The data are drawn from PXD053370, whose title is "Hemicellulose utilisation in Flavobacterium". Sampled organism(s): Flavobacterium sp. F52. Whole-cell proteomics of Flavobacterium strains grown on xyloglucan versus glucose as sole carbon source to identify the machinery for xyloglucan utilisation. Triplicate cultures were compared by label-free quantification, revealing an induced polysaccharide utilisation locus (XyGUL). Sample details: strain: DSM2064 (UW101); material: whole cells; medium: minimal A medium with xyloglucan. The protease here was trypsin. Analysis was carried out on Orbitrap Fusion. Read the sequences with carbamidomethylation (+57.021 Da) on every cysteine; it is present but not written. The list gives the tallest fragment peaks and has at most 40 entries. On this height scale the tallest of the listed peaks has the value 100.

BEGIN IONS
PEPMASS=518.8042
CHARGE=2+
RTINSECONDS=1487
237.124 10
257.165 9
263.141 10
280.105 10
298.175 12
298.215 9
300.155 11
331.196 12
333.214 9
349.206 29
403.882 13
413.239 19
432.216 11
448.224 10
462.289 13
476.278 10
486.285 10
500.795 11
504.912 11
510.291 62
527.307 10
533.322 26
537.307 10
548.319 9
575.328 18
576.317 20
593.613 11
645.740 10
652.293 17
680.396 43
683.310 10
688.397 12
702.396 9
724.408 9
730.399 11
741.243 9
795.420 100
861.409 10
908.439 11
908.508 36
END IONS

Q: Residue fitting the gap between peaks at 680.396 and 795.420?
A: The match is aspartate (D): gap 115.024, residue mass 115.027.

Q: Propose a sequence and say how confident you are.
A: KLDFAITTK, probability 0.99

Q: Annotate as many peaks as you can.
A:
331.20,y3-H2O+
349.21,y3+
462.29,y4+
510.29,p-NH3++
533.32,y5+
680.40,y6+
688.40,b6+
795.42,y7+
908.51,y8+

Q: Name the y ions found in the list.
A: y3, y4, y5, y6, y7 and y8.

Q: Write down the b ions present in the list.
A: b6.